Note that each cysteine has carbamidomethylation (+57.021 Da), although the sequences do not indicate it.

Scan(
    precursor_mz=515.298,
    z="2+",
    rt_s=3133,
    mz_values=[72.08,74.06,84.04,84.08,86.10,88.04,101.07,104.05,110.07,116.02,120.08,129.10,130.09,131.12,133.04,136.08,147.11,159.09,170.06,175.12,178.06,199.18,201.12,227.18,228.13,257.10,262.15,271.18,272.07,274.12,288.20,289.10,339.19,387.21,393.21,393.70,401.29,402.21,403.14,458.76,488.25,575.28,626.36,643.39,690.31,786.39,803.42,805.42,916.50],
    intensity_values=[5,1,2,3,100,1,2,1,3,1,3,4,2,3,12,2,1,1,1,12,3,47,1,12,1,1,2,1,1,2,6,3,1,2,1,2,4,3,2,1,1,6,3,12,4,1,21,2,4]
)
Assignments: 175.12: y(1); 288.20: y(2); 401.29: y(3); 643.39: y(5); 803.42: y(6); 402.21: y(6)(2+); 916.50: y(7); 458.76: y(7)(2+); 227.18: b(2); 387.21: b(3); 271.18: y(2)-NH3; 626.36: y(5)-NH3; 786.39: y(6)-NH3; 393.70: y(6)-NH3(2+); 199.18: a(2); 228.13: NI internal; 274.12: LC internal; 289.10: CQ internal; 403.14: CQN internal; 84.04: imm(Q-NH3); 86.10: imm(L/I); 101.07: imm(Q); 133.04: imm(C(cam))
Best candidate: ILCQNIIR (0.99)
Monoisotopic mass: 1028.5801 Da | Bonds covered: 6 of 7 | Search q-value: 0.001 | Neutral mass: 1028.581 Da | Stretches of unproven order: Q4-N5

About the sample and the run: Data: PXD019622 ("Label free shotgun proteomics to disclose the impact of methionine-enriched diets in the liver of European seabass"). In terms of species, the sample is from Dicentrarchus labrax. Conditions of this sample: material: liver; time: 85 days of feeding. enzyme=trypsin. Instrument used: Q Exactive.